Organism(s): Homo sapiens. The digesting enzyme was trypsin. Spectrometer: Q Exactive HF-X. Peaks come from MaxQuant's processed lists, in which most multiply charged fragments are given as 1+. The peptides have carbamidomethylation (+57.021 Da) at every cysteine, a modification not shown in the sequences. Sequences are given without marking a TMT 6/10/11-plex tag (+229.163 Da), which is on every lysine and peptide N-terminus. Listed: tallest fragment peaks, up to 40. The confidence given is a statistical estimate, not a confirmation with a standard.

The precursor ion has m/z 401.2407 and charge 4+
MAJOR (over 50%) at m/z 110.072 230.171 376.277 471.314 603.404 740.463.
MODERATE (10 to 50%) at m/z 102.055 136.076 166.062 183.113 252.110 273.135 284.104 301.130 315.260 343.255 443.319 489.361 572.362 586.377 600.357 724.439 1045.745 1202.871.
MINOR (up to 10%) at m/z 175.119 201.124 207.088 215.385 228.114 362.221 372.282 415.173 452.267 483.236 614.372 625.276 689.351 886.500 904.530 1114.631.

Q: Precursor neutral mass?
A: (m/z − 1.00728) × 4 = 1600.934 Da.

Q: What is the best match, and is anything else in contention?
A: IGAEVYHNLK
Posterior probability: 99%

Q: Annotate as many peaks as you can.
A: y3 at 603.404 | Imm-H at 110.072 | cleaved tag at 230.171 | y4 at 740.463 | y1 at 376.277 | b3 at 471.314 | b1 at 343.255 | y2 at 489.361 | internal YH at 301.130 | a3 at 443.319 | Imm-E at 102.055 | a1 at 315.260 | Imm-Y at 136.076 | b4 at 600.357 | internal HN at 252.110 | internal YH-CO at 273.135 | y3-NH3 at 586.377 | a4 at 572.362 | internal YHN at 415.173 | a2 at 372.282 | y4-NH3++ at 362.221 | y5-NH3 at 886.500 | y5++ at 452.267

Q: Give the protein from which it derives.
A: Alpha-enolase (ENO1, P06733), residues 184 to 193.

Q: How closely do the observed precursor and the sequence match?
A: Error in ppm: -0.4 (calculated m/z 401.2408).

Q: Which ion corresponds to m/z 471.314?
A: Peak at m/z 471.314, assigned b3: the first 3 residues (IGA), charge 1+.